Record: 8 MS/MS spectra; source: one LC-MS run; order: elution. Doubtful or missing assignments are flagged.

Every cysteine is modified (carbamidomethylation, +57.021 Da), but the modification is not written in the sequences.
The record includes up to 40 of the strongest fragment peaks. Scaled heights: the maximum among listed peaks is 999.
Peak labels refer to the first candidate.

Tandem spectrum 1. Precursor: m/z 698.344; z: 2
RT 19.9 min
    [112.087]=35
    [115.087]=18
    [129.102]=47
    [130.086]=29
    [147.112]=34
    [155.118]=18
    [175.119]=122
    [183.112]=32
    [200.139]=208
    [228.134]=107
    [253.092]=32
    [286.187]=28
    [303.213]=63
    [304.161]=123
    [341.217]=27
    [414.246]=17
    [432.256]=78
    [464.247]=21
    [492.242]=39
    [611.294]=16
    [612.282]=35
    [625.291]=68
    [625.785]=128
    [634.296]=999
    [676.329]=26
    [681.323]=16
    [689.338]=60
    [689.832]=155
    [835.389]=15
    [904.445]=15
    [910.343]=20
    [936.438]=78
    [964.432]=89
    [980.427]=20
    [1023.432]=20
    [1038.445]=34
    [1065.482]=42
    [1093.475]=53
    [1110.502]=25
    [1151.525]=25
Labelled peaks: 112.087 -> immonium R-NH3, 129.102 -> y1-H2O, 130.086 -> y1-NH3, 147.112 -> y1, 200.139 -> a2, 228.134 -> b2, 286.187 -> y2-NH3, 303.213 -> y2, 341.217 -> b3, 414.246 -> y3-H2O, 432.256 -> y3, 464.247 -> a4, 492.242 -> b4, 625.291 -> b10++, 689.338 -> prec-H2O++, 689.832 -> prec-NH3++, 835.389 -> b7, 904.445 -> y7, 936.438 -> a8, 964.432 -> b8, 1038.445 -> y8-NH3, 1065.482 -> a9, 1093.475 -> b9, 1151.525 -> y9-NH3
Possible sequences:
1. NLIEQTNEERK plus a sodium ion in place of a proton (+21.982 Da), site not determined 90%

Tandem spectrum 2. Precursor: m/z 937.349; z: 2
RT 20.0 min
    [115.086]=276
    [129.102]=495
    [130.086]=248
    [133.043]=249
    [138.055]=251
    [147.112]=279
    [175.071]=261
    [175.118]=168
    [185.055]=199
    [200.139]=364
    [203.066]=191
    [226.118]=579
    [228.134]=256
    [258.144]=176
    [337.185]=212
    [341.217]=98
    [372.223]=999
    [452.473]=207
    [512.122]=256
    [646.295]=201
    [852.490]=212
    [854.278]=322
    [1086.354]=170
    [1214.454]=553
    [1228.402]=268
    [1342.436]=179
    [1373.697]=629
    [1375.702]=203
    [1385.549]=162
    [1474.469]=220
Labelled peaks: 129.102 -> y1-H2O, 130.086 -> y1-NH3, 133.043 -> immonium C(cam), 147.112 -> y1, 175.071 -> a2, 185.055 -> b2-H2O, 203.066 -> b2, 226.118 -> int PQ, 228.134 -> int GIG, 258.144 -> y2-NH3, 372.223 -> y3, 512.122 -> b5, 646.295 -> y5, 854.278 -> b9, 1228.402 -> b12, 1342.436 -> b13
Possible sequences:
1. DSDGDGIGDVCDNCPQK with a sodium ion in place of a proton (+21.982 Da) (unlocalised) 40%

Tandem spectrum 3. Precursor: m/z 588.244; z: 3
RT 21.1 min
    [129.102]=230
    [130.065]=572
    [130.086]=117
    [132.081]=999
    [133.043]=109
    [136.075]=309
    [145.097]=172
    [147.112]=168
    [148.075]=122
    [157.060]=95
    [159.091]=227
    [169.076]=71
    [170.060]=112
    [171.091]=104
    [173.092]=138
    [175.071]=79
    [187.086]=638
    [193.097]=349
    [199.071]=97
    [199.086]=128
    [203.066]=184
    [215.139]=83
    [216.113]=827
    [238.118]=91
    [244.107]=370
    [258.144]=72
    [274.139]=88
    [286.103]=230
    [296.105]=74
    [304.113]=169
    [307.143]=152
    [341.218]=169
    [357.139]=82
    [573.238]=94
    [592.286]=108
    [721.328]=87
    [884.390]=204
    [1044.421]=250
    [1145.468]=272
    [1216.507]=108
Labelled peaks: 129.102 -> y1-H2O, 130.086 -> y1-NH3, 133.043 -> immonium C(cam), 136.075 -> immonium Y, 147.112 -> y1, 159.091 -> immonium W, 216.113 -> a2, 244.107 -> b2, 274.139 -> int TAT, 286.103 -> int SDT-H2O, 304.113 -> int SDT, 307.143 -> y2, 573.238 -> y8++, 592.286 -> y4, 721.328 -> y5, 884.390 -> y6, 1044.421 -> y7, 1145.468 -> y8, 1216.507 -> y9
Possible sequences:
1. GWSDTATCYERECK 99%
PTMs: only the fixed ones

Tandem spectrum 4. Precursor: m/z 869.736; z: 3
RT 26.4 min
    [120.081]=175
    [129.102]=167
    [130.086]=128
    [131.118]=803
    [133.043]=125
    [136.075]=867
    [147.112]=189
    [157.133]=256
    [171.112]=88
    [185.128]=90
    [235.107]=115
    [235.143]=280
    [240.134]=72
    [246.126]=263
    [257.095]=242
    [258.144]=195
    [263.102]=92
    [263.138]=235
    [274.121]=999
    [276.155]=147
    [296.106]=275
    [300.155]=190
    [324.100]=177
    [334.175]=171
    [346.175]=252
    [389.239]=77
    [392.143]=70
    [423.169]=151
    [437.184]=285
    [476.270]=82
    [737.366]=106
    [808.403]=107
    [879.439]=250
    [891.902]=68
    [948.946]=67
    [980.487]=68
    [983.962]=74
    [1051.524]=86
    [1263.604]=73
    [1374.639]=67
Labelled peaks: 120.081 -> immonium F, 129.102 -> y1-H2O, 130.086 -> y1-NH3, 133.043 -> immonium C(cam), 136.075 -> immonium Y, 147.112 -> y1, 296.106 -> a2, 324.100 -> b2
Possible sequences:
1. YCTFEHYEEILKEKPTDYNK 40%
2. SFELMSPKCSGDAENSFKESVEK as its M+1 isotope 5%

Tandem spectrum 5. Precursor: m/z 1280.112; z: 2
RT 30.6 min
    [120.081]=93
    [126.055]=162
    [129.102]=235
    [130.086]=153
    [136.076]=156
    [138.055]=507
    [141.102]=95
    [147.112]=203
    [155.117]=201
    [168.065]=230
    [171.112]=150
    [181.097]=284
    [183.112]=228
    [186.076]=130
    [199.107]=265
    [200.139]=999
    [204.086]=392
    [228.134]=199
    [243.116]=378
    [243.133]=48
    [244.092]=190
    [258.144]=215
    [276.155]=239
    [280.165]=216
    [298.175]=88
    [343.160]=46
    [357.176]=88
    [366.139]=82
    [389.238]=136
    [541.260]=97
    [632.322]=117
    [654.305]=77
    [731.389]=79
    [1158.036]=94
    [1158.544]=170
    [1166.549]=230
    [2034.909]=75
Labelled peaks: 129.102 -> y1-H2O, 130.086 -> y1-NH3, 136.076 -> immonium Y, 147.112 -> y1, 171.112 -> int PT-CO, 181.097 -> int PT-H2O, 199.107 -> int PT, 200.139 -> a2, 228.134 -> b2, 243.133 -> int LE, 244.092 -> int NE, 258.144 -> y2-H2O, 276.155 -> y2, 280.165 -> int PTV-H2O, 298.175 -> int PTV, 343.160 -> int VNE, 357.176 -> int ENL, 389.238 -> y3, 541.260 -> int PTVNE, 632.322 -> y5, 731.389 -> y6, 1158.036 -> y19-NH3++, 1158.544 -> y19-NH3++ M+1, 1166.549 -> y19++, 2034.909 -> y16
Possible sequences:
1. NIPTVNENLENYYLEVNELEK with a sodium ion in place of a proton (+21.982 Da); the site is not settled 40%

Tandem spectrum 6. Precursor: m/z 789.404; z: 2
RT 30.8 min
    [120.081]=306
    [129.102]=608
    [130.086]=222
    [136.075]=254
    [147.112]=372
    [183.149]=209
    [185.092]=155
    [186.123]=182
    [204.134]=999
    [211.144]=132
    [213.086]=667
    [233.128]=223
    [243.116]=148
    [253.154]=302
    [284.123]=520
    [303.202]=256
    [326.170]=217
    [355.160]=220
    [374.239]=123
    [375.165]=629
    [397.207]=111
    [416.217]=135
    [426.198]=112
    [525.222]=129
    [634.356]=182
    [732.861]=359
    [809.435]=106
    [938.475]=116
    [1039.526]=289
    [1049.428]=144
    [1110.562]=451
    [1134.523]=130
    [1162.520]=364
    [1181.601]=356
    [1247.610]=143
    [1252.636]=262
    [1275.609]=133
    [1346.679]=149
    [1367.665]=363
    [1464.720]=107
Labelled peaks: 129.102 -> y1-H2O, 130.086 -> y1-NH3, 147.112 -> y1, 183.149 -> a2, 185.092 -> int PD-CO, 186.123 -> y2-H2O, 204.134 -> y2, 211.144 -> b2, 213.086 -> int PD, 284.123 -> int PDA, 303.202 -> y3, 326.170 -> b3, 355.160 -> int PDAA, 397.207 -> b4, 426.198 -> int PDAAA, 732.861 -> y14++, 809.435 -> y7, 938.475 -> y8, 1039.526 -> y9, 1110.562 -> y10, 1134.523 -> a11, 1162.520 -> b11, 1181.601 -> y11, 1247.610 -> a12, 1252.636 -> y12, 1275.609 -> b12, 1367.665 -> y13, 1464.720 -> y14
Possible sequences:
1. LPDAAATELEELVGK plus a sodium ion in place of a proton (+21.982 Da), site not determined 90%

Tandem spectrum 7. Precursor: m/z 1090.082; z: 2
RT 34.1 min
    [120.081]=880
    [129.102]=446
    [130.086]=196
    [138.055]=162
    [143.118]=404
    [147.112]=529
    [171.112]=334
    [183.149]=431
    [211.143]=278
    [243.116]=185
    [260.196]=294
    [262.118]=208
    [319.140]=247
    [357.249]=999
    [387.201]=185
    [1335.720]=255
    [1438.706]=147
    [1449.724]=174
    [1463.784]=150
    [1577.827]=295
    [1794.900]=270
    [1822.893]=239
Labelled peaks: 120.081 -> immonium F, 129.102 -> y1-H2O, 130.086 -> y1-NH3, 143.118 -> a2, 147.112 -> y1, 171.112 -> b2, 183.149 -> int PL-CO, 211.143 -> int PL, 260.196 -> y2, 262.118 -> int FN, 319.140 -> int FNG, 357.249 -> y3, 1335.720 -> y12, 1463.784 -> y13, 1577.827 -> y14, 1822.893 -> b17
Possible sequences:
1. AVFNGLNQMIVVELGTNPLK with a sodium ion in place of a proton (+21.982 Da); the site is not settled 40%

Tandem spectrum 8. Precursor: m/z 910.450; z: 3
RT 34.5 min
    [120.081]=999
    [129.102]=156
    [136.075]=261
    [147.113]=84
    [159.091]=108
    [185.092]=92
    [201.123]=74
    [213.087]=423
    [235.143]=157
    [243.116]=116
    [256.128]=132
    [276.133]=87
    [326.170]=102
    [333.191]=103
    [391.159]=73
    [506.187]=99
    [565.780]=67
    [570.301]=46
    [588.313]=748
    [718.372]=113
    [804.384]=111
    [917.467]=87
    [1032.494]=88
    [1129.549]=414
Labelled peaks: 120.081 -> immonium F, 129.102 -> y1-H2O, 136.075 -> immonium Y, 147.113 -> y1, 159.091 -> immonium W, 185.092 -> int PD-CO, 201.123 -> int SI, 213.087 -> int PD, 235.143 -> a2, 256.128 -> int PGT, 276.133 -> int FQ, 326.170 -> int IPD, 333.191 -> y2, 391.159 -> int FQD, 506.187 -> int FQDD, 570.301 -> y5-H2O, 588.313 -> y5, 718.372 -> b7-H2O, 804.384 -> y7, 917.467 -> y8, 1032.494 -> y9, 1129.549 -> y10
Possible sequences:
1. VYTATSIFQDDFVIPDISEPGTWK 90%
PTMs: none

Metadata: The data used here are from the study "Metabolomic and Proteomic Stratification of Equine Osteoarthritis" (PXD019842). Sample origin: Equus caballus. Enzyme used for proteolysis: trypsin. Spectrometer: Q Exactive.